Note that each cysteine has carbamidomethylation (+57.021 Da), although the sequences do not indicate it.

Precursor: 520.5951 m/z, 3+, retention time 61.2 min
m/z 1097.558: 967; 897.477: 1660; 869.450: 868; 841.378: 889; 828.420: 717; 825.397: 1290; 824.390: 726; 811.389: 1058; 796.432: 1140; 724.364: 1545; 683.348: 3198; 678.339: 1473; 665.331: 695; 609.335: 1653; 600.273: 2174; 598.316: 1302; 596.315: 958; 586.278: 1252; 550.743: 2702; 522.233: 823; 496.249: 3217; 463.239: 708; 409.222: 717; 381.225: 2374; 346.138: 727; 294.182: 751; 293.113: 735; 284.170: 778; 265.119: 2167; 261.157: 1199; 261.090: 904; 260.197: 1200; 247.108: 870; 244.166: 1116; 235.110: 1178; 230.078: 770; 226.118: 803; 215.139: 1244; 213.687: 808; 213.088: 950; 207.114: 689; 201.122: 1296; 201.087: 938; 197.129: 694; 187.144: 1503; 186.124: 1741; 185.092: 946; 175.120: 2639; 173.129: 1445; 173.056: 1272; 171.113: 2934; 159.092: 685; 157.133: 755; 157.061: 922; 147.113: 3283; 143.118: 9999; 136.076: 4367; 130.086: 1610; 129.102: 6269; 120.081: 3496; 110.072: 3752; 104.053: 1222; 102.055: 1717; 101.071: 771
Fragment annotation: 147.113 y1 +K, 284.170 y2 +H, 381.225 y3 +P, 596.315 y5 +TN, 683.348 y6 +S, 796.432 y7 +L, 897.477 y8 +T, 1097.558 y10 +AE, 171.113 b2 +GI, 129.102 y1-H2O, 130.086 y1-NH3, 665.331 y6-H2O, 143.118 a2, 102.055 imm. E, 110.072 imm. H, 136.076 imm. Y
Rank 1: GIEYAETLSTNPHK
Estimated confidence: near certain
Modified residues: none | Precursor error: +0.5 ppm | Share of listed intensity explained: 43% | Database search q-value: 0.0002 | Order taken from the database: G1-I2, E3-Y4, A5-E6, T10-N11

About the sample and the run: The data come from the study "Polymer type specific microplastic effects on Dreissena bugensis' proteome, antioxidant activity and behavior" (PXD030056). Taxonomy: Dreissena rostriformis bugensis. Protease for the digest: trypsin. Mass spectrometer: Q Exactive HF-X.